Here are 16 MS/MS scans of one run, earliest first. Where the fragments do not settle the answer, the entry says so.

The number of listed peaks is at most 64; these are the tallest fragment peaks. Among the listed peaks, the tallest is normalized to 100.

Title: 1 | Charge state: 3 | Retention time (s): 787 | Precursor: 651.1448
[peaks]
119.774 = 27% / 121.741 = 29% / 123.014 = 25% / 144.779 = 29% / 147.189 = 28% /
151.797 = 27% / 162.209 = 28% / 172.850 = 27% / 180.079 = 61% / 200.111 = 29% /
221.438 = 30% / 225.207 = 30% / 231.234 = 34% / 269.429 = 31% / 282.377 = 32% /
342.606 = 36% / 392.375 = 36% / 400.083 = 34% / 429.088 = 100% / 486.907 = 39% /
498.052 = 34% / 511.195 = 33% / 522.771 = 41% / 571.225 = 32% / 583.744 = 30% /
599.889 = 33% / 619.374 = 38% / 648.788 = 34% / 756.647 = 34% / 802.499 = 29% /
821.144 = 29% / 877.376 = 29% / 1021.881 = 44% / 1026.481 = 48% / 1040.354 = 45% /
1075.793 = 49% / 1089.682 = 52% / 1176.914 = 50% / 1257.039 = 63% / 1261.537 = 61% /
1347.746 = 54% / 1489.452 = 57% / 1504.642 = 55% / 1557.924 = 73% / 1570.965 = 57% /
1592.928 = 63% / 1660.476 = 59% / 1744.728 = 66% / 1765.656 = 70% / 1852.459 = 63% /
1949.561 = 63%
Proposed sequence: none found

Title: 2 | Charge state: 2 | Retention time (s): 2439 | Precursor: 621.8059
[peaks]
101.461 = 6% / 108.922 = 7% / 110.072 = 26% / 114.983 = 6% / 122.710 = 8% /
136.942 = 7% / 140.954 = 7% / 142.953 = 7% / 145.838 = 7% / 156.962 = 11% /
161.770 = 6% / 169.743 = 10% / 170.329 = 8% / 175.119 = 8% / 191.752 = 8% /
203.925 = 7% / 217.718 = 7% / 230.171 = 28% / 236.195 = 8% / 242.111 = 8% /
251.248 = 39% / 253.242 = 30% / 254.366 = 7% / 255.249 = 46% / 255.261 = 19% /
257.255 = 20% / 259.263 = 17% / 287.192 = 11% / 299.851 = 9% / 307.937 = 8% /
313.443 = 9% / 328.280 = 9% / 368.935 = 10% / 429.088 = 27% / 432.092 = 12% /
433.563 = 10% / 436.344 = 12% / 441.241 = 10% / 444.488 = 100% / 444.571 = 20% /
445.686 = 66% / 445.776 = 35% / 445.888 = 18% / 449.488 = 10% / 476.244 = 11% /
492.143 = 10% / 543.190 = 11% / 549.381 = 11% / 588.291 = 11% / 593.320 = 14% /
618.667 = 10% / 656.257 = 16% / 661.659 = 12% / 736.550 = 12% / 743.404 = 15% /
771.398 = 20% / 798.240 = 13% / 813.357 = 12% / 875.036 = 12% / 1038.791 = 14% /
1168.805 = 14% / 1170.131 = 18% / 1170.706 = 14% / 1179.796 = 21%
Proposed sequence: no confident match

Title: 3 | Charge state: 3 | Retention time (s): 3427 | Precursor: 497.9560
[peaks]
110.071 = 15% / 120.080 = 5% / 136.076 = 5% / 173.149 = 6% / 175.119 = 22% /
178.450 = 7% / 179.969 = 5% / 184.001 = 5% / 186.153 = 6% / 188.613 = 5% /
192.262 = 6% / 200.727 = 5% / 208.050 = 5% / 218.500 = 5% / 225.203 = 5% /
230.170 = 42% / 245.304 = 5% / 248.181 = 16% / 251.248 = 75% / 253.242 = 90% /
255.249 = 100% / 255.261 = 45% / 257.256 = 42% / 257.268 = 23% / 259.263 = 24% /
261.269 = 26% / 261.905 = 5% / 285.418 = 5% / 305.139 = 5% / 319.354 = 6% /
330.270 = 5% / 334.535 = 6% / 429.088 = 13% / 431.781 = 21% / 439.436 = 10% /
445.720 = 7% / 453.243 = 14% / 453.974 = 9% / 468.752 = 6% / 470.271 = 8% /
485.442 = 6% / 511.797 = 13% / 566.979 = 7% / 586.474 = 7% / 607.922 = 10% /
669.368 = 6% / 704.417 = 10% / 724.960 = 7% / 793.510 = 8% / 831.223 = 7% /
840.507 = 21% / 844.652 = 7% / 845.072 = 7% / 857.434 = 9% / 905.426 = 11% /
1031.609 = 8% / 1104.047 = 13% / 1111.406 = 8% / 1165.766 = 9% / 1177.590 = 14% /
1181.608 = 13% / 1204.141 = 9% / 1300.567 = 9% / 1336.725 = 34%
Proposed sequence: [TMT6plex]-K[TMT6plex]FQC[Carbamidomethyl]PPTR
Confidence: 55%
Marked peaks: 120.080 [Imm-F], 175.119 [y1], 230.170 [cleaved tag], 431.781 [b3++], 453.243 [y4-NH3], 470.271 [y4], 511.797 [b4++], 905.426 [y7]

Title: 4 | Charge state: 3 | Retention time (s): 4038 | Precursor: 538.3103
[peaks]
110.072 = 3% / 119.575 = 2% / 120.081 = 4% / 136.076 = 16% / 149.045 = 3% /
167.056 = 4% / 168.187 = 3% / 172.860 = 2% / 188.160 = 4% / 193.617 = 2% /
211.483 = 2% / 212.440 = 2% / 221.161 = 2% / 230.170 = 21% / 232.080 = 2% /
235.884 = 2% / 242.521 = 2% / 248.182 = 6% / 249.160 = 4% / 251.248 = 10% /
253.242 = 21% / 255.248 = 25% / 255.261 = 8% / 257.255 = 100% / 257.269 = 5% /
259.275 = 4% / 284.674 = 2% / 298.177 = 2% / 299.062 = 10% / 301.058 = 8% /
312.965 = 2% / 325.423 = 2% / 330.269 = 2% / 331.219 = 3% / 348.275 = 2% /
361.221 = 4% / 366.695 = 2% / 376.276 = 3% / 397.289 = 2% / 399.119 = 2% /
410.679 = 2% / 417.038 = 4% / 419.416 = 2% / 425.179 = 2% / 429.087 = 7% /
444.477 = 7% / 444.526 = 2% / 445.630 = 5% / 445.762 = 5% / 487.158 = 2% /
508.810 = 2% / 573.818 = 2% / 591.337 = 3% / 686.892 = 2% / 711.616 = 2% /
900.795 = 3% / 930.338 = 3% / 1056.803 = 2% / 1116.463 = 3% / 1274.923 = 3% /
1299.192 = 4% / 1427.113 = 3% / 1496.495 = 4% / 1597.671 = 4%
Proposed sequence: unknown

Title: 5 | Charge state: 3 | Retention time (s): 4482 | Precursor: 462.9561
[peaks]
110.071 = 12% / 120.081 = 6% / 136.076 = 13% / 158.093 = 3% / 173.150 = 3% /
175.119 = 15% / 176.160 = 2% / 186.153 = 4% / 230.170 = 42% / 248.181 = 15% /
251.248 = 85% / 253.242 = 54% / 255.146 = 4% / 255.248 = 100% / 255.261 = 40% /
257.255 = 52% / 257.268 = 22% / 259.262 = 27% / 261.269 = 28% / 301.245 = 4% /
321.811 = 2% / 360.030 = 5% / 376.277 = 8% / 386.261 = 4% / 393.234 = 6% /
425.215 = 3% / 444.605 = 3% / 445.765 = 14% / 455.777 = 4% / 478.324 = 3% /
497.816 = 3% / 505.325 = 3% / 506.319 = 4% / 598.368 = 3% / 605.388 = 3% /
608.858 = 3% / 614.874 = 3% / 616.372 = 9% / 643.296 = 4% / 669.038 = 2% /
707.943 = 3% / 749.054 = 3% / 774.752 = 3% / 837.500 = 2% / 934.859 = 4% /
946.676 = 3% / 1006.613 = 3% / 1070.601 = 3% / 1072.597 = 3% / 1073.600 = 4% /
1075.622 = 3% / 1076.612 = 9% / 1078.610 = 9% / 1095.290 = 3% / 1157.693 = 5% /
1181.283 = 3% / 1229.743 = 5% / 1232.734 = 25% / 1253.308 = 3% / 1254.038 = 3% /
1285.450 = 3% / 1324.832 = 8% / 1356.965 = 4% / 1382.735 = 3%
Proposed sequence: [TMT6plex]-YLVK[TMT6plex]SYR
Confidence: 55%
Marked peaks: 136.076 [Imm-Y], 158.093 [y1-NH3], 175.119 [y1], 230.170 [cleaved tag], 393.234 [b1], 425.215 [y3], 478.324 [a2], 497.816 [y6++], 506.319 [b2], 605.388 [b3]

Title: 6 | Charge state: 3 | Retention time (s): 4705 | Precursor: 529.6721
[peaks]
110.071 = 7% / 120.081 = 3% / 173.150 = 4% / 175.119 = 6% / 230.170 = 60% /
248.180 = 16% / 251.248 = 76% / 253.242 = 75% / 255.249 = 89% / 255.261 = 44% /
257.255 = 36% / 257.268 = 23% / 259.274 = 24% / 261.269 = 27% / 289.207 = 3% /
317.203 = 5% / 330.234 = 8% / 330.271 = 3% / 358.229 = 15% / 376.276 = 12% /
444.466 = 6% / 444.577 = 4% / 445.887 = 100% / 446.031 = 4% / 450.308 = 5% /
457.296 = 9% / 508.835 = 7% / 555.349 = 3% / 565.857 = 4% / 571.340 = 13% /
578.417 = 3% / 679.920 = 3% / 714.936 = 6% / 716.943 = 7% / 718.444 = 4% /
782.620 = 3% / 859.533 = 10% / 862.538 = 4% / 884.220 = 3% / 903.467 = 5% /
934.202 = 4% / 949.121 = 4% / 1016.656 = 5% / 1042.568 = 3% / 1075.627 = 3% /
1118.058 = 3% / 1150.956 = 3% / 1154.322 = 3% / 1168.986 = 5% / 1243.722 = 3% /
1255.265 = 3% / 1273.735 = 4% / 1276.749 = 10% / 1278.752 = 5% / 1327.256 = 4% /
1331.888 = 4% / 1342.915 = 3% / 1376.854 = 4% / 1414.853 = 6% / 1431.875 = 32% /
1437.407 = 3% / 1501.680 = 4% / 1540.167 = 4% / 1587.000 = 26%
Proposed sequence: [TMT6plex]-QVNPWK[TMT6plex]K[TMT6plex]
Confidence: 45%
Marked peaks: 230.170 [cleaved tag], 330.234 [a1], 358.229 [b1], 376.276 [y1], 457.296 [b2], 508.835 [y4++], 565.857 [y5++], 571.340 [b3], 1016.656 [y4], 1587.000 [prec]

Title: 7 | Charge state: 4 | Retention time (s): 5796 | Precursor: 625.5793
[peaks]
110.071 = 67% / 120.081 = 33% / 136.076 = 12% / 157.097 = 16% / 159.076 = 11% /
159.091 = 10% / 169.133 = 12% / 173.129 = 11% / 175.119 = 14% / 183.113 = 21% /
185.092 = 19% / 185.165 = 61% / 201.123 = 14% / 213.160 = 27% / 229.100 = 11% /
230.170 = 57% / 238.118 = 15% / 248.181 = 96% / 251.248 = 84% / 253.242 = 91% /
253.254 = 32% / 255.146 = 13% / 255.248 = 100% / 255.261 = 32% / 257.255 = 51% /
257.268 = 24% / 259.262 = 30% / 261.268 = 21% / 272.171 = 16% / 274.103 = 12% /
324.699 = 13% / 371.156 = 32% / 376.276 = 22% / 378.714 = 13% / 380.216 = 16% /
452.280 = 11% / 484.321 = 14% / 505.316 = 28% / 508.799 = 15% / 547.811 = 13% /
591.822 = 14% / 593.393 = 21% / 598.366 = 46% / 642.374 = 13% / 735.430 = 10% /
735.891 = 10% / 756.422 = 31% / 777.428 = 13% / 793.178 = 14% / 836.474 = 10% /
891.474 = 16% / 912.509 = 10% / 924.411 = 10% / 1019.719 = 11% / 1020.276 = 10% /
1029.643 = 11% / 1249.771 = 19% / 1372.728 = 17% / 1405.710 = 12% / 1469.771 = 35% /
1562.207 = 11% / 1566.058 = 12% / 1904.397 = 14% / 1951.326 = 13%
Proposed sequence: none found

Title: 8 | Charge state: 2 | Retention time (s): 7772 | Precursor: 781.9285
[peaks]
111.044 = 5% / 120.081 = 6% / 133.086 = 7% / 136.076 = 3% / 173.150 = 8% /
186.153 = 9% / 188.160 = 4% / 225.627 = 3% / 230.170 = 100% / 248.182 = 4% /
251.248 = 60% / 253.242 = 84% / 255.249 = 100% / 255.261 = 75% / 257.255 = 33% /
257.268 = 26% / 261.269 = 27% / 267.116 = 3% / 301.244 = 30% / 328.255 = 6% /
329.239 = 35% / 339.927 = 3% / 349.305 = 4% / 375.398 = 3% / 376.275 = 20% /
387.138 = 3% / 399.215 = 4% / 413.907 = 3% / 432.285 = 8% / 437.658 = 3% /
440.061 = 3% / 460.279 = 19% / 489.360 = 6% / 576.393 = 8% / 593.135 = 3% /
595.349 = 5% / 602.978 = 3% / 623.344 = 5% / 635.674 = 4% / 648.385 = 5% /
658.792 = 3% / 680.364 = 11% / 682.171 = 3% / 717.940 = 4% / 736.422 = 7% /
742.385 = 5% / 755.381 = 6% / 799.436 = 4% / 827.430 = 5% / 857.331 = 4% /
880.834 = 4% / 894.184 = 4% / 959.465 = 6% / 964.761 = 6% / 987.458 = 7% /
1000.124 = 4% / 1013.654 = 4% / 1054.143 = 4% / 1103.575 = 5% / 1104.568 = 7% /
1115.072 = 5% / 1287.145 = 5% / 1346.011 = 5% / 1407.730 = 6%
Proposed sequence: [Acetyl]-ILIPSM[Oxidation]NC[Carbamidomethyl]SLK[TMT6plex]
Confidence: 50%
Marked peaks: 230.170 [cleaved tag], 376.275 [y1], 489.360 [y2], 576.393 [y3], 736.422 [y4], 799.436 [a7], 827.430 [b7], 959.465 [a8], 987.458 [b8], 1407.730 [y10]

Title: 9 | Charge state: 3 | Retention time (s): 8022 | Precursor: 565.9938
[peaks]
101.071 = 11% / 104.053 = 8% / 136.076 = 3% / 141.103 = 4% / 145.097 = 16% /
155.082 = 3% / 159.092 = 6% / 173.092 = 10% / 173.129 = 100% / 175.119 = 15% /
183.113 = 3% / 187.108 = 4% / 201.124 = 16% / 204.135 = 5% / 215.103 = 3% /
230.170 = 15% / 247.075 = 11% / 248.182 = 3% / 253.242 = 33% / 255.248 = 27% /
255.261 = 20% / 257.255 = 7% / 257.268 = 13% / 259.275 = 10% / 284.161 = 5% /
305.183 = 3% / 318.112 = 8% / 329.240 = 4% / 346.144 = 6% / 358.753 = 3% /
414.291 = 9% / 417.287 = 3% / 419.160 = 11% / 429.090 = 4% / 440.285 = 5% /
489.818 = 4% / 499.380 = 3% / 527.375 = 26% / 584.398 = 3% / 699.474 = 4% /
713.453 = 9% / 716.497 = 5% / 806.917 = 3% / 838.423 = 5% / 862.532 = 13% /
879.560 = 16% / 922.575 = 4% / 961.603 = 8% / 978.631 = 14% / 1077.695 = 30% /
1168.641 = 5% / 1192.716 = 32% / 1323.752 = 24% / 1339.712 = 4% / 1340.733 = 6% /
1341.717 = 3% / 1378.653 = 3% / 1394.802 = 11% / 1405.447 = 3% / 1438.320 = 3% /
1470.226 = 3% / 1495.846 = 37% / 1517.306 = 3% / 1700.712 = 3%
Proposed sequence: unassigned

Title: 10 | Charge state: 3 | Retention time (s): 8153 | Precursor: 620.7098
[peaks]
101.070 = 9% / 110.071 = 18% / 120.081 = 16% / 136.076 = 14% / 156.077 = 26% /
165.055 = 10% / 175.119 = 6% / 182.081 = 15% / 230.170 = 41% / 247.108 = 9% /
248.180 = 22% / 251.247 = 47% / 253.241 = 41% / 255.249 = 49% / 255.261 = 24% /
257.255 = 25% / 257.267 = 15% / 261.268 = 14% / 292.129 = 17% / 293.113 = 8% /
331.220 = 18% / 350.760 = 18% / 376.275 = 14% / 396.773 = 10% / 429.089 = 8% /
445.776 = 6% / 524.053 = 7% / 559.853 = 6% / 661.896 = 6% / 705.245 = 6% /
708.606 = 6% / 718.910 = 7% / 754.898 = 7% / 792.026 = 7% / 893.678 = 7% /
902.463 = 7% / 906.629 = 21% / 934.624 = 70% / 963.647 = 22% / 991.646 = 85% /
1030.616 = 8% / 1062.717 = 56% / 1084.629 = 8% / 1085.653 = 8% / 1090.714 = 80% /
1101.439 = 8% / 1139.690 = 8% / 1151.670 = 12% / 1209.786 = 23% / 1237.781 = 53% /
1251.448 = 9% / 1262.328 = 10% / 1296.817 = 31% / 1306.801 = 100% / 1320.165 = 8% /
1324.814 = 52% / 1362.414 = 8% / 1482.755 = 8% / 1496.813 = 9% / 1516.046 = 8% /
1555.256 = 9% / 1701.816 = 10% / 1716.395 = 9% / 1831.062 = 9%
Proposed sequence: [TMT6plex]-LK[TMT6plex]PHGVFSLLQY
Confidence: 80%
Marked peaks: 101.070 [Imm-Q], 110.071 [Imm-H], 120.081 [Imm-F], 136.076 [Imm-Y], 182.081 [y1], 230.170 [cleaved tag], 292.129 [y2-H2O], 293.113 [y2-NH3], 350.760 [b2++], 906.629 [a4], 934.624 [b4], 963.647 [a5], 991.646 [b5], 1062.717 [a6], 1090.714 [b6], 1209.786 [a7], 1237.781 [b7], 1296.817 [a8], 1306.801 [b8-H2O], 1324.814 [b8]

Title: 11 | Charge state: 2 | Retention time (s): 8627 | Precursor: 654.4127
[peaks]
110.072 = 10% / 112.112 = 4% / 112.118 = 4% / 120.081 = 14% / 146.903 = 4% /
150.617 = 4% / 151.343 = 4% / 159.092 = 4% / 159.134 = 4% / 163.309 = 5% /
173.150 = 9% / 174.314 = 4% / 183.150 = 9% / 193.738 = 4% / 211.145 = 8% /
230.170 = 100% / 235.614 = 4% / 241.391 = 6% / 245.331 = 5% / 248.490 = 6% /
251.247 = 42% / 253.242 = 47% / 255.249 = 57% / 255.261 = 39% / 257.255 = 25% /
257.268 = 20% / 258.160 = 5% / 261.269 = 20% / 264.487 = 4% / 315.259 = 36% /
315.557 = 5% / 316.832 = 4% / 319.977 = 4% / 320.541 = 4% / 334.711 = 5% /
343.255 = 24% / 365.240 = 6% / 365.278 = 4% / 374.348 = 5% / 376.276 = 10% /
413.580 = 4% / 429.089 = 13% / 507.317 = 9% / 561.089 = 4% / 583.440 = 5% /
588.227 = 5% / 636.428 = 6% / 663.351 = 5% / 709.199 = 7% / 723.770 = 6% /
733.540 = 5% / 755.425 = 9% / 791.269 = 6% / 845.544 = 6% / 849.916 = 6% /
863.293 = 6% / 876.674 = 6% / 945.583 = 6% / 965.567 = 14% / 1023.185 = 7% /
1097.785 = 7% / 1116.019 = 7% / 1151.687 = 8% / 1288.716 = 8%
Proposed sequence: [TMT6plex]-LPLTFMK[TMT6plex]
Confidence: 15%
Close rivals: [TMT6plex]-IPLTFMK[TMT6plex] (15%)
Mass alone cannot separate the I and L versions.
Marked peaks, assuming the first: 120.081 [Imm-F], 230.170 [cleaved tag], 315.259 [a1], 343.255 [b1], 376.276 [y1], 507.317 [y2], 636.428 [b4-H2O], 755.425 [y4], 965.567 [y6]

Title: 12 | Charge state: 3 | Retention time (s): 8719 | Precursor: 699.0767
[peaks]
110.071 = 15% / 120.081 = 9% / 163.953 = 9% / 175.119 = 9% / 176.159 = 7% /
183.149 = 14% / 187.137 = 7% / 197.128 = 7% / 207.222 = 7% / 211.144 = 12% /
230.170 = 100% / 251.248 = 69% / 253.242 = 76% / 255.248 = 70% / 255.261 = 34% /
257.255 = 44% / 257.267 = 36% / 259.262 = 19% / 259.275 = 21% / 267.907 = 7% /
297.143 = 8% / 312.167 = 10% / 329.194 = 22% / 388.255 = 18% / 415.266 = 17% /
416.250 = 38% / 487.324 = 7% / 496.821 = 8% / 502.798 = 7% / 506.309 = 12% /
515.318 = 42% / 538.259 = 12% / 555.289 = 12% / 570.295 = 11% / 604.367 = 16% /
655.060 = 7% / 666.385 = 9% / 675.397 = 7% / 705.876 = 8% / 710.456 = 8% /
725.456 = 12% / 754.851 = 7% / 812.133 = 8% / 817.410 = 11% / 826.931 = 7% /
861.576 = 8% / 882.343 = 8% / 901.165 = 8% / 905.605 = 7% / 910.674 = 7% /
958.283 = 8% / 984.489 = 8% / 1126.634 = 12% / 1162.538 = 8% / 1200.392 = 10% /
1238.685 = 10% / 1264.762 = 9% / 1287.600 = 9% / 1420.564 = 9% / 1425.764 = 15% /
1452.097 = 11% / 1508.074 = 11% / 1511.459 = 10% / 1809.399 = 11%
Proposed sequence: [TMT6plex]-WVPLMIDVK[TMT6plex]PEGPR
Confidence: 98%
Calculated mass: 2094.2065 Da
Marked peaks: 175.119 [y1], 230.170 [cleaved tag], 312.167 [y3-NH3], 329.194 [y3], 388.255 [a1], 416.250 [b1], 487.324 [a2], 506.309 [y7++], 515.318 [b2], 538.259 [y5-NH3], 555.289 [y5], 725.456 [b4], 1126.634 [y8]

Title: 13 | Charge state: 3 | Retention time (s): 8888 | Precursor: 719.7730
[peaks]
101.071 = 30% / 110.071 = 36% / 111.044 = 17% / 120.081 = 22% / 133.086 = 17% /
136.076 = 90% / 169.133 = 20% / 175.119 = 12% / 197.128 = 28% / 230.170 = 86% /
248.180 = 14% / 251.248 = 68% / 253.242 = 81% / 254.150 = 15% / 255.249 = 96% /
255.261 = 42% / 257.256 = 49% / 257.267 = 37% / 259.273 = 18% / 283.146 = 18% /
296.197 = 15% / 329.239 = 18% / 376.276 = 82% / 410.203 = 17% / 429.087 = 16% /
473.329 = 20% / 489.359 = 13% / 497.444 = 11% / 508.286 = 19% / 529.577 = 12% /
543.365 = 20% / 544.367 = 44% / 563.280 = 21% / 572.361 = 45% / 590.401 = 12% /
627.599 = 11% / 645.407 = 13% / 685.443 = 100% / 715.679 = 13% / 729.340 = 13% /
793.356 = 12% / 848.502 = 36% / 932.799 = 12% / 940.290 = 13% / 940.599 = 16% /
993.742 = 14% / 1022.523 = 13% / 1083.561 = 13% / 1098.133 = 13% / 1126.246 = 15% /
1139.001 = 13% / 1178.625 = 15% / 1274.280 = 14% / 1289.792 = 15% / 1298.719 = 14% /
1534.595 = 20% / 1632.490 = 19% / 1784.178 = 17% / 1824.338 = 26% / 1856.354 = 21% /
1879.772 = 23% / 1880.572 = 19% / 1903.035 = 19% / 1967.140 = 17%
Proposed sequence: [TMT6plex]-ISAALYQAAVPVVTPAK[TMT6plex]
Confidence: 85%
Calculated mass: 2156.2975 Da; Species: Cyprinodon variegatus
Marked peaks: 101.071 [Imm-Q], 136.076 [Imm-Y], 230.170 [cleaved tag], 296.197 [int. VPV], 376.276 [y1], 473.329 [a3], 544.367 [y3], 572.361 [b4], 645.407 [y4], 685.443 [b5], 848.502 [b6], 940.599 [y7]

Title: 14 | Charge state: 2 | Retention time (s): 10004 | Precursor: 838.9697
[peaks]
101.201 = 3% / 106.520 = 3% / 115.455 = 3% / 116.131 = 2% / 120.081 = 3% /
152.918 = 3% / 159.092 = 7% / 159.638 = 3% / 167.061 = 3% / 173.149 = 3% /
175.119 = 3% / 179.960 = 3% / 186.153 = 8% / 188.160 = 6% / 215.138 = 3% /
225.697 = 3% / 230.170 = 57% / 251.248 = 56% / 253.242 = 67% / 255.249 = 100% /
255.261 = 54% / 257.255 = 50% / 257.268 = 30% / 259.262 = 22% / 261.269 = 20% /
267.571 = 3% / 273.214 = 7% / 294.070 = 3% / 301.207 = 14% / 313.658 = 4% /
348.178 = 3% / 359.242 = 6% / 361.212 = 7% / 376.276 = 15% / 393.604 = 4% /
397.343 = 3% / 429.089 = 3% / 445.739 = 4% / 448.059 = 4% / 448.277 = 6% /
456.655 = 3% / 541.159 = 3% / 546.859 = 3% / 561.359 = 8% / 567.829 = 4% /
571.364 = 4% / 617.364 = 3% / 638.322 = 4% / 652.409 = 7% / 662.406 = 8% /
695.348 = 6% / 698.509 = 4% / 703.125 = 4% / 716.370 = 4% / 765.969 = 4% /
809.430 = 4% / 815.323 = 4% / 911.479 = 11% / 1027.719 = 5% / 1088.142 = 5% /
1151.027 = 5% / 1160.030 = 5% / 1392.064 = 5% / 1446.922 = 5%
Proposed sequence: no peptide assigned

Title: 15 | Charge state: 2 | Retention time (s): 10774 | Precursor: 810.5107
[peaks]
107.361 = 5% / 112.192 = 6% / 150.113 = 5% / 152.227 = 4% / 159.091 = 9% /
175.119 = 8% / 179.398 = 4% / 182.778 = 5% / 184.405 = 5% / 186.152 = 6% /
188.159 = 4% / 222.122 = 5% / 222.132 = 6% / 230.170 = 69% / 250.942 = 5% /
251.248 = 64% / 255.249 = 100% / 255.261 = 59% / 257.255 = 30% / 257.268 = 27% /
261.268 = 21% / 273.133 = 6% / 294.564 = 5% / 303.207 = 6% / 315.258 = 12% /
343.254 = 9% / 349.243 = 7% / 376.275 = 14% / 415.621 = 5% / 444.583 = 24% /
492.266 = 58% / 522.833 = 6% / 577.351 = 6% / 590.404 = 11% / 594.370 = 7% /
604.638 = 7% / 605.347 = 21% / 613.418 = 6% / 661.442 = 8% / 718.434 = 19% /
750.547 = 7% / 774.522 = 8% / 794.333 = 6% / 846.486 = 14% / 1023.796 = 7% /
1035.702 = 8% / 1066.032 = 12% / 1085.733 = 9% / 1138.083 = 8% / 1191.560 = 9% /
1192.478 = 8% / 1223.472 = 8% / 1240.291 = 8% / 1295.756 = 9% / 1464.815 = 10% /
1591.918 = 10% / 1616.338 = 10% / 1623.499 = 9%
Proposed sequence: [TMT6plex]-FDLIQLATLK[TMT6plex]
Confidence: 95%
Calculated mass: 1619.0064 Da
Marked peaks: 230.170 [cleaved tag], 349.243 [a1], 376.275 [y1], 492.266 [b2], 577.351 [a3], 590.404 [y3], 605.347 [b3], 661.442 [y4], 718.434 [b4], 774.522 [y5], 846.486 [b5]

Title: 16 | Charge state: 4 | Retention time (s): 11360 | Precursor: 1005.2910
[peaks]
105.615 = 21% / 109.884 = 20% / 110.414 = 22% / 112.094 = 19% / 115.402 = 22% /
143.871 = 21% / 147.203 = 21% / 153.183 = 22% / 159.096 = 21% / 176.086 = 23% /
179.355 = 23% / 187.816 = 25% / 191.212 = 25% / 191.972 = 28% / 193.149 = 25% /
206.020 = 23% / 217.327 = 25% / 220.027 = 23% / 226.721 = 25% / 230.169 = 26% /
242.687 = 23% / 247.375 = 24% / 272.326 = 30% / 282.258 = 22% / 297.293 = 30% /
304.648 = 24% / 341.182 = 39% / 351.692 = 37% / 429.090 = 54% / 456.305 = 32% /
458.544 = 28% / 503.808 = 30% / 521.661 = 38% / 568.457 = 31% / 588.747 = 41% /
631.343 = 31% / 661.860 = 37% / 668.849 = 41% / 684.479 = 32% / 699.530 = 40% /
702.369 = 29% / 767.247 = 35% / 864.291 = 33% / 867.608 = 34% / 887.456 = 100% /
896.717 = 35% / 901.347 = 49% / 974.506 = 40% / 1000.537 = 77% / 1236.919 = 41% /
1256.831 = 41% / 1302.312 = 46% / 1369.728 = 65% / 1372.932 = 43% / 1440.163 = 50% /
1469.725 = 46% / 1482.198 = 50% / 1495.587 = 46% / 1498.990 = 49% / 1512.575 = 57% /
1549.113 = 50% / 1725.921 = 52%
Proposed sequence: [TMT6plex]-AMQAAGQIPATALLPTMTPDGLAVTPTPVPVVGSQMTR
Confidence: 60%
Marked peaks: 230.169 [cleaved tag], 631.343 [b4], 702.369 [b5], 887.456 [b7], 974.506 [y9], 1000.537 [b8]

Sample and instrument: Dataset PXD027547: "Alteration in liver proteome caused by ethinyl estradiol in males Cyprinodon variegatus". Taxon: Cyprinodon variegatus. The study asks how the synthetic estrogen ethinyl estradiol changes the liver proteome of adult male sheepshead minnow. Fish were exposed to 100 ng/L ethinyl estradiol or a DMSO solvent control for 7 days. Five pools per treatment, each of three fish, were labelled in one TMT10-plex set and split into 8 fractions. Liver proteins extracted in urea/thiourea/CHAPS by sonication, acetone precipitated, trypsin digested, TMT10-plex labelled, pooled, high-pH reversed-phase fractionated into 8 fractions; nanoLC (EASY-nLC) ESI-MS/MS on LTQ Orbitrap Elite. The sample: run type: fraction series; material: liver; sex: male; TMT mix: 5 ethinyl estradiol 100 ng/L pools and 5 solvent control (DMSO) pools; time: 7 days exposure. Protein digestion was performed with trypsin. Instrument: LTQ Orbitrap Elite.